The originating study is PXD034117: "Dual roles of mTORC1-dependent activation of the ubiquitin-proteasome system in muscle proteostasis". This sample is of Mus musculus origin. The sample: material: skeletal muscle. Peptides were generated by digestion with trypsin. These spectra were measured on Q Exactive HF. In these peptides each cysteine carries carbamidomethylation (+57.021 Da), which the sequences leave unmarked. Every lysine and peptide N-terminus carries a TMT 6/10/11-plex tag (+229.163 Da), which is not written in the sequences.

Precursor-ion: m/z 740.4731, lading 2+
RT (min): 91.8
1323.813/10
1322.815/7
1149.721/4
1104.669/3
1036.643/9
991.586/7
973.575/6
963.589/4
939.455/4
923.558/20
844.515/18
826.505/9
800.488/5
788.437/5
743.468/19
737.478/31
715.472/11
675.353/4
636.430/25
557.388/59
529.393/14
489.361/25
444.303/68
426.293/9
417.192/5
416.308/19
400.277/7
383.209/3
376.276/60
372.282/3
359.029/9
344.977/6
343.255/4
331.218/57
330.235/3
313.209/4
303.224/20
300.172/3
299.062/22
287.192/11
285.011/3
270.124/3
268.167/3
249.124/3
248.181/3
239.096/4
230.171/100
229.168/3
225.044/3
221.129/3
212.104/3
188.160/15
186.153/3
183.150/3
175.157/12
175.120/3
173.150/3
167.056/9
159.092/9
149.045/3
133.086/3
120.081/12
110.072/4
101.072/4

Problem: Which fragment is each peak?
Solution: 376.28: y1 +K, 489.36: y2 +I, 636.43: y3 +F, 737.48: y4 +T, 923.56: y5 +W, 1036.64: y6 +L, 1149.72: y7 +L, 331.22: b1 +T, 444.30: b2 +L, 557.39: b3 +L, 743.47: b4 +W, 844.52: b5 +T, 991.59: b6 +F, 1104.67: b7 +I, 426.29: b2-H2O, 826.51: b5-H2O, 973.58: b6-H2O, 303.22: a1, 416.31: a2, 529.39: a3, 715.47: a4, 963.59: a6, 221.13: TF-CO internal, 249.12: TF internal, 300.17: LW internal, 120.08: immonium F, 159.09: immonium W, 230.17: whole tag

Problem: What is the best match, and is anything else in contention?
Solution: {"TLLWTFIK": 0.99}

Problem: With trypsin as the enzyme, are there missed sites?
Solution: Zero.

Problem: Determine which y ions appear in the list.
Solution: y1, y2, y3, y4, y5, y6 and y7.